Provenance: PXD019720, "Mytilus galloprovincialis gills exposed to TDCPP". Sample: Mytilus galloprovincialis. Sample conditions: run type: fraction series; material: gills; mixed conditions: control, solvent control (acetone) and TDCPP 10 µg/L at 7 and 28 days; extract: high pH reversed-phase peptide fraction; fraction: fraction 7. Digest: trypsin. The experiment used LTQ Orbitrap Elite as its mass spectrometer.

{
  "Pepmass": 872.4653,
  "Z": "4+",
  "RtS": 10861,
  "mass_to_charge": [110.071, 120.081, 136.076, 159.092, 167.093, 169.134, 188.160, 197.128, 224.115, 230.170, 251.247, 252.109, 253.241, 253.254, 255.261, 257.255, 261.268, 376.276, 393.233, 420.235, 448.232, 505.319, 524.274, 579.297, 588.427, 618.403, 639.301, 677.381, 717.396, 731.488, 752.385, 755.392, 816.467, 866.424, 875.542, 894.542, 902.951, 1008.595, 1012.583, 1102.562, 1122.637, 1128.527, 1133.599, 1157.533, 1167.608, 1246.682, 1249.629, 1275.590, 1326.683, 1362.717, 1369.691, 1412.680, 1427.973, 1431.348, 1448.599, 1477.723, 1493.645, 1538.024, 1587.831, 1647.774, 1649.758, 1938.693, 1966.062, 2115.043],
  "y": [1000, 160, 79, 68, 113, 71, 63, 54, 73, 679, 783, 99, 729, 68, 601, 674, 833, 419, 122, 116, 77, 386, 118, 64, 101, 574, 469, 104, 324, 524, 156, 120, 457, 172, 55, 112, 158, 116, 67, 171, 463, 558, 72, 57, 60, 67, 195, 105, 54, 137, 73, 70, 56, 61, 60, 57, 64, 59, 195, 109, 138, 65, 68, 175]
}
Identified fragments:
m/z 376.276: y1
m/z 505.319: y2
m/z 618.403: y3
m/z 731.488: y4
m/z 894.542: y5
m/z 1008.595: y6
m/z 1122.637: y7
m/z 393.233: b1
m/z 524.274: b2
m/z 639.301: b3
m/z 752.385: b4
m/z 866.424: b5
m/z 1128.527: b7
m/z 1275.590: b8
m/z 902.951: b11++
m/z 2115.043: b15
m/z 169.134: int. PV-CO
m/z 197.128: int. PV
m/z 252.109: int. GGH
m/z 448.232: int. PVGGH
m/z 677.381: int. DFK[+229.1629]G
m/z 110.071: imm H
m/z 120.081: imm F
m/z 136.076: imm Y
m/z 230.170: tag ion
Candidates, best first: {"[+229.1629]-YMDINFDFK[+229.1629]GDPVGGHINNYLLEK[+229.1629]": "secure"}
Modifications: a TMT 6/10/11-plex tag on the N-terminus, a TMT 6/10/11-plex tag on K9 and a TMT 6/10/11-plex tag on K24
Error: +1.7 ppm
Intensity explained: 49%
Cleavages seen: 16 of 23
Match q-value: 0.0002
Protein: Myosin I (MGAL_10B026150, A0A8B6BZN5)
Neutral mass: 3485.832 Da
Residues the ladder does not order: F6-D7, K9-D11, P12-G15, H16-I17